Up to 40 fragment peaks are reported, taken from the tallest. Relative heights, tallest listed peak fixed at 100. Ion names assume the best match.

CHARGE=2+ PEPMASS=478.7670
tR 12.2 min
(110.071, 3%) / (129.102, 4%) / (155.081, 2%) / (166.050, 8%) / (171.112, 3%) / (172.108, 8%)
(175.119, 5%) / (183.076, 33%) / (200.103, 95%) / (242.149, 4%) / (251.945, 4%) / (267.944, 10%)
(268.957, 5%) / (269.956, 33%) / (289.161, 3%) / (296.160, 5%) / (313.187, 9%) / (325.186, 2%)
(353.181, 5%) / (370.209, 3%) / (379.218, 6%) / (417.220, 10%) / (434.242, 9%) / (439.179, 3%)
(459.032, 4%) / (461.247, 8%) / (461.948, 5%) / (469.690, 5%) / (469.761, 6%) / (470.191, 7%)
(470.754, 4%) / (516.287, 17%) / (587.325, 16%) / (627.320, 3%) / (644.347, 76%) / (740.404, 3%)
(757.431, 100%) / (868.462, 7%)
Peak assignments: 175.12 y1 +R, 289.16 y2 +N, 417.22 y3 +Q, 516.29 y4 +V, 587.33 y5 +A, 644.35 y6 +G, 757.43 y7 +L, 379.22 y7(2+), 200.10 b2 +AQ, 313.19 b3 +L, 370.21 b4 +G, 627.32 y6-NH3, 740.40 y7-NH3, 868.46 y8-NH3, 183.08 b2-NH3, 296.16 b3-NH3, 353.18 b4-NH3, 172.11 a2, 469.76 precursor-H2O(2+), 171.11 int. LG, 242.15 int. QL
Possible peptides:
  AQLGAVQNR (99%)
Share of listed intensity explained: 79%
Cleavages seen: 7 of 8
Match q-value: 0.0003
Order taken from the database: A1-Q2

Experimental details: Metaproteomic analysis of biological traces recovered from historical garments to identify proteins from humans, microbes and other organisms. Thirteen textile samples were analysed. Sample details: material: biological traces on historical clothing; extract: SDS-PAGE single band, trypsin digest. Protease for the digest: trypsin. For these measurements the instrument was Orbitrap Astral.